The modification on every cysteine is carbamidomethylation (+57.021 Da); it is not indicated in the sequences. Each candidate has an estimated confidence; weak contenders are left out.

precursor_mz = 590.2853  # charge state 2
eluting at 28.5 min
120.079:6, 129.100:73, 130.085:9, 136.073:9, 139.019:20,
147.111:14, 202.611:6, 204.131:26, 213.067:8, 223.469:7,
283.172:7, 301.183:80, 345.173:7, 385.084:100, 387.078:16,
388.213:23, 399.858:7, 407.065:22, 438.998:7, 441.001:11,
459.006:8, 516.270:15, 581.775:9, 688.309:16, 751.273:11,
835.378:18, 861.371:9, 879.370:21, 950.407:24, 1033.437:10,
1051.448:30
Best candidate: KTDFGDGASPGK [99%]
Modified residues: none
Chemical formula: C50H78N14O19
Matched intensity: 58%
Precursor neutral mass: 1178.556 Da
Residues the ladder does not order: F4-D6, G7-A8
Assigned peaks: 120.079 is imm(F), 129.100 is y1-H2O, 130.085 is y1-NH3, 147.111 is y1, 204.131 is y2, 283.172 is y3-H2O, 301.183 is y3, 345.173 is b3, 388.213 is y4, 516.270 is y6, 835.378 is y9, 879.370 is b9, 950.407 is y10, 1033.437 is b11, 1051.448 is y11

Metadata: Protein digestion was performed with trypsin. The instrument was Orbitrap Exploris 480, and the fragmentation method was HCD.